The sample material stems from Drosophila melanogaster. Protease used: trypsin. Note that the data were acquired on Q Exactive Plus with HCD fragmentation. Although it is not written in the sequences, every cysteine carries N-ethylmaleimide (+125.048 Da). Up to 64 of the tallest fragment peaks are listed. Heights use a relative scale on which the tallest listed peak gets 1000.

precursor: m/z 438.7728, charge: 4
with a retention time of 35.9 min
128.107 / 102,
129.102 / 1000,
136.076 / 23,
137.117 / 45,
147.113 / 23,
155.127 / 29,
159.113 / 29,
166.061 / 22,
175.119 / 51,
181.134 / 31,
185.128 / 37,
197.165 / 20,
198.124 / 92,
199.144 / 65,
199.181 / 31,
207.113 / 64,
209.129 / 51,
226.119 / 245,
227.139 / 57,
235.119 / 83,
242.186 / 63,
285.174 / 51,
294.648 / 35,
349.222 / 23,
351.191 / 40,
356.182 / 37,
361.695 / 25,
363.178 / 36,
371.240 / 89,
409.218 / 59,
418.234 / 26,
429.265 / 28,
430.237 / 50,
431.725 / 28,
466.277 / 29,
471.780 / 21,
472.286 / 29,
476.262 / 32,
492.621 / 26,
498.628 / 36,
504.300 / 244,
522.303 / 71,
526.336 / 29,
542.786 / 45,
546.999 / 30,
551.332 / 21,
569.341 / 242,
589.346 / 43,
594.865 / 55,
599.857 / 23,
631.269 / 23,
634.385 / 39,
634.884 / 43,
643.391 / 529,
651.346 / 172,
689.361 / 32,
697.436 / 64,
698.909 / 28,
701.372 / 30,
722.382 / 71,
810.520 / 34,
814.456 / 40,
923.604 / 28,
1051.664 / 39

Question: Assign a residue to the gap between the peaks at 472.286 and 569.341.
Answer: The peaks are 97.055 apart, matching proline (P) with residue mass 97.053.

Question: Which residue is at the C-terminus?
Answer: Arginine, written R.

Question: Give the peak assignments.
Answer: 175.119 = y1+; 242.186 = b2+; 285.174 = y5++; 349.222 = y6++; 363.178 = int. QPH; 371.240 = y3+; 429.265 = y11+++; 471.780 = b8++; 472.286 = y4+; 476.262 = int. PHQL; 504.300 = y13+++; 526.336 = y9++; 546.999 = y14+++; 551.332 = y5-H2O+; 569.341 = y5+; 589.346 = int. PHQLI; 594.865 = y10++; 634.385 = y11-H2O++; 634.884 = y11-NH3++; 643.391 = y11++; 697.436 = y6+; 698.909 = y12-NH3++; 701.372 = int. PQPHQL; 810.520 = y7+; 923.604 = y8+; 1051.664 = y9+

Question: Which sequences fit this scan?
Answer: LKPQPHQLIKPTPVR
Probability: 0.99

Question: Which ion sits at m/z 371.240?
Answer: You are looking at y3+ at m/z 371.240, which corresponds to the last 3 residues (PVR), charge 1+.